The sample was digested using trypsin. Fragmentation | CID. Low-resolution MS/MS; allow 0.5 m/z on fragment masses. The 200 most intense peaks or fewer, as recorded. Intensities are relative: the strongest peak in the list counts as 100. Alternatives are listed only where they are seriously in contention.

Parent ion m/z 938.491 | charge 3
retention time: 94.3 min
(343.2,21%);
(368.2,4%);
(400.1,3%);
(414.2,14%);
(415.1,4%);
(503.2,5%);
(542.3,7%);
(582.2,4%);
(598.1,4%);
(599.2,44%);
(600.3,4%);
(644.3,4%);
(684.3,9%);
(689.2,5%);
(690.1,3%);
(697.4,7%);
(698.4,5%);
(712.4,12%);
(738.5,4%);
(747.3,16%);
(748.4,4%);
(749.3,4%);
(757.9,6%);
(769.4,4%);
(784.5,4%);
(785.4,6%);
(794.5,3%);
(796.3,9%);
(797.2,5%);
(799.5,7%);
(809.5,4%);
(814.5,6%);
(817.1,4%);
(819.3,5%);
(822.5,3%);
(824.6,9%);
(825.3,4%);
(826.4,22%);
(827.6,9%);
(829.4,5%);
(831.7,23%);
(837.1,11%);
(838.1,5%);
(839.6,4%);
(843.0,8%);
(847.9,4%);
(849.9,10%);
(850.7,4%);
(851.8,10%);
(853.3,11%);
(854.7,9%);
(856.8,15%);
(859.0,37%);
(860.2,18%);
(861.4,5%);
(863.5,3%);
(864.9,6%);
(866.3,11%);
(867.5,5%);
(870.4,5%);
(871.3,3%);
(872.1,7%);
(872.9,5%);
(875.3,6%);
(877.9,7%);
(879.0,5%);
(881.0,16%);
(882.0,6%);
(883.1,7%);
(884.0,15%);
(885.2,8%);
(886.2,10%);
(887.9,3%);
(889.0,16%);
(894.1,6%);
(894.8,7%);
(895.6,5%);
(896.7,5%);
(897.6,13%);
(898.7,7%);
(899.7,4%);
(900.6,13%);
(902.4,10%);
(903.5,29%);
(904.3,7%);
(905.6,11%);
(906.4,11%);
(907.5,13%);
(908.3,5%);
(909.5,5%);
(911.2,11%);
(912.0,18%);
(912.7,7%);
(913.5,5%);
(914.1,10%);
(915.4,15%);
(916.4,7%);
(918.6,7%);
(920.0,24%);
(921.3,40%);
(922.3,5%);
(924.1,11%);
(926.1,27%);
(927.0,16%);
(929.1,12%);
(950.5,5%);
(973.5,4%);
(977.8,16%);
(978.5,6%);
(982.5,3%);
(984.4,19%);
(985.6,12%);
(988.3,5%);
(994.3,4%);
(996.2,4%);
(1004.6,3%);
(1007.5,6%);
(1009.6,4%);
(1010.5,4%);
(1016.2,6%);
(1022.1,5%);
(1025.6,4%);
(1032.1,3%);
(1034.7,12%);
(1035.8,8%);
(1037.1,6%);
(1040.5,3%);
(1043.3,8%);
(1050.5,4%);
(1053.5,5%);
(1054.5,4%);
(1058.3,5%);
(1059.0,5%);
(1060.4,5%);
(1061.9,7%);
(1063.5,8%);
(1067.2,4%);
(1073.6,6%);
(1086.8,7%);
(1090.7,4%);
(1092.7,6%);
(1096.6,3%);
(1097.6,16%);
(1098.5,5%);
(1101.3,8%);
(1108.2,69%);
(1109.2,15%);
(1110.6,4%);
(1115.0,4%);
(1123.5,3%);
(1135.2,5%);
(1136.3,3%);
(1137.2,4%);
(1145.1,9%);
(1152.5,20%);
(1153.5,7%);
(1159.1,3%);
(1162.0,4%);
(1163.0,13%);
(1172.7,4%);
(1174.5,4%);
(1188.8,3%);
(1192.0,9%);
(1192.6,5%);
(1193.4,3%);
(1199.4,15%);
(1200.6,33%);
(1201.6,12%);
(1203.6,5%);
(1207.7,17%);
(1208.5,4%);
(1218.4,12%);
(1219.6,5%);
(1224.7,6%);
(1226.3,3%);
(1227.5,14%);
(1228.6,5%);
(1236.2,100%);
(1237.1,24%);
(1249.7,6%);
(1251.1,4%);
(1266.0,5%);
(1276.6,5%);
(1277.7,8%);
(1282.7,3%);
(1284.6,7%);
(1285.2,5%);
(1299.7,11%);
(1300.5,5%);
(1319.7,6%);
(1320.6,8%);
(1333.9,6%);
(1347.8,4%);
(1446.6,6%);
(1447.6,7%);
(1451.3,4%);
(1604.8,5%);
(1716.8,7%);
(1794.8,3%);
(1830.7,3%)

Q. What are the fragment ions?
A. 343.2 [y3], 400.1 [b4], 414.2 [y4], 415.1 [y4 M+1], 542.3 [y5], 599.2 [y6], 600.3 [y6 M+1], 684.3 [y14(2+)], 712.4 [y7], 796.3 [b8], 797.2 [b8 M+1], 826.4 [y8], 831.7 [y16(2+)], 849.9 [b16-18(2+)], 859.0 [b16(2+)], 881.0 [y17(2+)], 906.4 [b9-18 or b17-18(2+)], 915.4 [b17(2+)], 984.4 [y10], 985.6 [y10 M+1], 1053.5 [b10], 1059.0 [y20(2+)], 1097.6 [y11], 1098.5 [y11 M+1], 1108.2 [b21(2+)], 1152.5 [b11], 1153.5 [b11 M+1], 1159.1 [y22(2+)], 1200.6 [b23(2+)], 1207.7 [y23(2+)], 1236.2 [b24(2+)], 1299.7 [b12], 1300.5 [b12 M+1], 1320.6 [b26(2+)], 1446.6 [b13], 1447.6 [b13 M+1], 1716.8 [b16]

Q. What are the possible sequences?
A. ANVDPSLVQEVFFGNVLSANLGQAPAR (confidence 0.99)

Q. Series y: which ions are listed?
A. y3, y4, y5, y6, y7, y8, y10, y11, y14, y16, y17, y20, y22 and y23.

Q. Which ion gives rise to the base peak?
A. m/z 1236.2 corresponds to b24(2+), i.e. the first 24 residues (ANVDPSLVQEVFFGNVLSANLGQA), charge 2+.